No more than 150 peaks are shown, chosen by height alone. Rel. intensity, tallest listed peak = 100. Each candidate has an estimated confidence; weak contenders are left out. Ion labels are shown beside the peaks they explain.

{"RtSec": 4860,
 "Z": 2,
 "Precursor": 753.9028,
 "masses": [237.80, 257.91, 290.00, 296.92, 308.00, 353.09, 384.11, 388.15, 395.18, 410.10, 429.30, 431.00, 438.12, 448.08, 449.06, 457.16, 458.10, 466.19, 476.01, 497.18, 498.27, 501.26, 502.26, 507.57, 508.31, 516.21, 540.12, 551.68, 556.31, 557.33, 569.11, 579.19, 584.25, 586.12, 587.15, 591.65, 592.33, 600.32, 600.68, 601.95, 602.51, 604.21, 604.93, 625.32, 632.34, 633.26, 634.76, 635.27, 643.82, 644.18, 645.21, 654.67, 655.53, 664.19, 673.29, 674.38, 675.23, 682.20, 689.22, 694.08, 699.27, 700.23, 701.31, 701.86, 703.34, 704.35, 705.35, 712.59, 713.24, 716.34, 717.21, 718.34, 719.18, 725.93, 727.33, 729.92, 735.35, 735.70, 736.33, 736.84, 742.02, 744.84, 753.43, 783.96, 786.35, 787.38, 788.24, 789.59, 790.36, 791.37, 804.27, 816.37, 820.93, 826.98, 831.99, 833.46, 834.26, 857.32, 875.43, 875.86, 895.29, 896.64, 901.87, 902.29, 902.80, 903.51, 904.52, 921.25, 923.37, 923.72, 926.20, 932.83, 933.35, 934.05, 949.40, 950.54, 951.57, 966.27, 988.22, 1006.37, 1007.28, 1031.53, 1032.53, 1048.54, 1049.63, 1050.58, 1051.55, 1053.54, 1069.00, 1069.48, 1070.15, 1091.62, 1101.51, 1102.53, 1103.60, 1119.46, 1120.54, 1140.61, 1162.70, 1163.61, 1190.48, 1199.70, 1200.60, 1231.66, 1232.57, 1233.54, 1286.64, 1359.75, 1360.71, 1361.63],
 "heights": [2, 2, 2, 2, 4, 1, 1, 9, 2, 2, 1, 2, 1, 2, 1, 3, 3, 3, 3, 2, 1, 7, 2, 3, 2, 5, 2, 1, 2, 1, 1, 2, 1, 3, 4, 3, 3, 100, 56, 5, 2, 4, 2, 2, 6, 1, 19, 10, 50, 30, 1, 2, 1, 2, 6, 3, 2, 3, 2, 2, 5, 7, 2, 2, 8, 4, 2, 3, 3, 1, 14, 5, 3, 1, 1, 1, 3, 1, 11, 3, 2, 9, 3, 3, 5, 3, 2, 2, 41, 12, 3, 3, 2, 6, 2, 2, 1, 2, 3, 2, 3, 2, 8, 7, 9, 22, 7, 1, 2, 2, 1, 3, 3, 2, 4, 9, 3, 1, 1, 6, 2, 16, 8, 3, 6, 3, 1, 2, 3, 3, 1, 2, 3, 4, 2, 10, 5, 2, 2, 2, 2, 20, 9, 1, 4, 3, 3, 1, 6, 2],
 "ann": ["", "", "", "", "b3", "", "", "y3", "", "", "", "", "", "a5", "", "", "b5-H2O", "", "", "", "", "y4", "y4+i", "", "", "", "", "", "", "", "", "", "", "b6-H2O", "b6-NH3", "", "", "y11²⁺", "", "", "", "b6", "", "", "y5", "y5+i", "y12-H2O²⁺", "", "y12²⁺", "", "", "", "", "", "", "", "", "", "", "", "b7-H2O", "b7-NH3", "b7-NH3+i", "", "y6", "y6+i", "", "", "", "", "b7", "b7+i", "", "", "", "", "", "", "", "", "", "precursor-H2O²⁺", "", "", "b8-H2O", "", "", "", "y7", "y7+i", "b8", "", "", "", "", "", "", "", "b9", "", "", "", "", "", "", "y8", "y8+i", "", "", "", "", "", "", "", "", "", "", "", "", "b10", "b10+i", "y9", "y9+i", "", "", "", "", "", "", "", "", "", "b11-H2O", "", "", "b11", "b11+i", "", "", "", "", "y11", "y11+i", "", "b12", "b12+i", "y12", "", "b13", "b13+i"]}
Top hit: GYSPAQISAMILQK
Match confidence: firm
Lower-ranked matches: none in contention
PTMs: none; Elemental formula: C67H111N17O20S; Calculated monoisotopic mass: 1505.7912 Da; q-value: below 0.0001; Observed mass: 1505.791 Da; Order not shown by the fragments: G1-Y2, P4-A5

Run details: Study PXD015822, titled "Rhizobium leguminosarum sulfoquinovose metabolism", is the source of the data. The sample was taken from Rhizobium cf. leguminosarum. The sample: material: whole cell lysate; treatment: sulfoquinovose. Proteins were proteolysed with trypsin. MS2 spectra: CID, acquired on LTQ Orbitrap Elite. Fragments were measured at unit resolution, so match them within 0.5 m/z.